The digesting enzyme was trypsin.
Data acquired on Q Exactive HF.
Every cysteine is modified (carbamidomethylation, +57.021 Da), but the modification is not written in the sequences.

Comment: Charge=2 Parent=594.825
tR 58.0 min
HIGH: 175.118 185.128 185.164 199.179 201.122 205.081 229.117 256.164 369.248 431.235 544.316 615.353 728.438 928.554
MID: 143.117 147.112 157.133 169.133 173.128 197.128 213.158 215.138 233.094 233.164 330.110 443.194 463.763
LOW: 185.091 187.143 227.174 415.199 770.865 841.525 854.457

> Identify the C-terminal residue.
R = arginine.

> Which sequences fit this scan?
EMSIIALAQGR
Probability correct: 99%

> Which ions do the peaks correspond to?
  175.12 y1
  431.24 y4
  544.32 y5
  615.35 y6
  728.44 y7
  841.53 y8
  928.55 y9
  330.11 b3-H2O
  443.19 b4-H2O
  233.09 a2
  157.13 int IA-CO
  173.13 int SI-CO
  185.13 int IA
  199.18 int II-CO
  201.12 int SI
  227.17 int II
  256.16 int ALA
  369.25 int IALA

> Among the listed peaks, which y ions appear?
y1, y4, y5, y6, y7, y8 and y9.

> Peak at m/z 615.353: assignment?
The m/z 615.353 peak is y6, meaning the last 6 residues (ALAQGR), charge 1+.